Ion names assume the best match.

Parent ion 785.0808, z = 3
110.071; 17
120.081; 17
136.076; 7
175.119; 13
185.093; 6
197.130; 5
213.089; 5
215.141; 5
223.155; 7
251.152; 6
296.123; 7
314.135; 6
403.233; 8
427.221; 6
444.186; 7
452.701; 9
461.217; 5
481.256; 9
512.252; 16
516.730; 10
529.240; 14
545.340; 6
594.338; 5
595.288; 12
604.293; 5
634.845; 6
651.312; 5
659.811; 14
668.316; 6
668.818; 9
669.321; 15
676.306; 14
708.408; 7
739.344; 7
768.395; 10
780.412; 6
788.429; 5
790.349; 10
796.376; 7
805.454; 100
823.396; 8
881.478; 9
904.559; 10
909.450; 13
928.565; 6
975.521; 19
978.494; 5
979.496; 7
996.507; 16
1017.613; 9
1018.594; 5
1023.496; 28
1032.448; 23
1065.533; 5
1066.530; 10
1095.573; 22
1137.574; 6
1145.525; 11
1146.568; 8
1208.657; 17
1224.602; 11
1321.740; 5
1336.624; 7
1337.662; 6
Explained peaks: y1 +R (175.119), y5 (545.340), y6 +Y (708.408), y7 +P (805.454), y7²⁺ (403.233), y9 +LV (1017.613), b7 (668.316), b8 +A (739.344), b9 +G (796.376), b10 +I (909.450), b11 +N (1023.496), b11²⁺ (512.252), b13²⁺ +PS (604.293), b14 +E (1336.624), b14²⁺ (668.818), y7-NH3 (788.429), b13-H2O²⁺ (595.288), b14-H2O²⁺ (659.811), PS internal (185.093), VP internal (197.130), PSE-H2O internal (296.123), PSE internal (314.135), PSEL internal (427.221), imm. H (110.071), imm. F (120.081), imm. Y (136.076)
Proposed peptides:
  PGFASHAAGINPSELVPYGLSLR (confidence 0.99)
PTMs: none; Chemical formula: C107H165N29O31; Theoretical neutral mass: 2352.2226 Da; Precursor mass error: -0.9 ppm; Explained intensity: 49%; Protein: Integrin beta (ITGB4, E1B864); Position in protein: 802-824; Protein's organism: Bos taurus; Order not shown by the fragments: P1-A7, P12-S13, L15-V16, G19-L22

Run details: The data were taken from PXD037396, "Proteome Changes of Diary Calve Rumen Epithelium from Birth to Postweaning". The sample was obtained from Bos taurus. Conditions of this sample: strain: Holstein; material: rumen epithelium. Proteins were subjected to digestion with trypsin. The instrument was Q Exactive HF, and the fragmentation method was HCD.